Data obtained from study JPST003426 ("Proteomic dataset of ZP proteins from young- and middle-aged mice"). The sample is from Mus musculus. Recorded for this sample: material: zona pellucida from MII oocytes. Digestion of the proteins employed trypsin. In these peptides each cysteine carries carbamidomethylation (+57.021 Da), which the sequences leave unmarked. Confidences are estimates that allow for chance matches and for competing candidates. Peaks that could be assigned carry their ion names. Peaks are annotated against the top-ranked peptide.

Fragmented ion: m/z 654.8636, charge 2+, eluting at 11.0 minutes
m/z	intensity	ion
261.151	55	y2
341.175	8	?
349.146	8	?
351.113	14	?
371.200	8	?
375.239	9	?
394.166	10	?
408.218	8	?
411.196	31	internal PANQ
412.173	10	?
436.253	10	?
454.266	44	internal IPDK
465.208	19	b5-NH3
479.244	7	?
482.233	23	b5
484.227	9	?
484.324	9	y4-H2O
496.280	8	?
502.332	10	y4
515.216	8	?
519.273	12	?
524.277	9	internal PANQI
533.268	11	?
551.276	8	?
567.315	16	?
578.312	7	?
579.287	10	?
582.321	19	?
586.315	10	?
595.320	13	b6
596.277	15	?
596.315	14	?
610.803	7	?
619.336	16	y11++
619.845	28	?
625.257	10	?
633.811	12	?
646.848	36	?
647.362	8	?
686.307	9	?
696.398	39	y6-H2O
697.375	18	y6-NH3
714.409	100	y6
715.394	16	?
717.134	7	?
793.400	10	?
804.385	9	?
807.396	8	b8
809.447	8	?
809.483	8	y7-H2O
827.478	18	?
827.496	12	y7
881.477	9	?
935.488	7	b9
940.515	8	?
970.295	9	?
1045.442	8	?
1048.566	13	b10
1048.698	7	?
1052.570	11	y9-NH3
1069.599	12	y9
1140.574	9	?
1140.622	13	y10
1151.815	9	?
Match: APANQIPDKLNK, 99%
Calculated mass: 1307.7197 Da
Explained intensity: 50%
Backbone bonds with an ion: 8 of 11
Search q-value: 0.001
Protein: Zona pellucida sperm-binding protein 3 (Zp3, P10761)
Protein positions: 288-299
Precursor neutral mass: 1307.713 Da
Specificity: one end was not made by the enzyme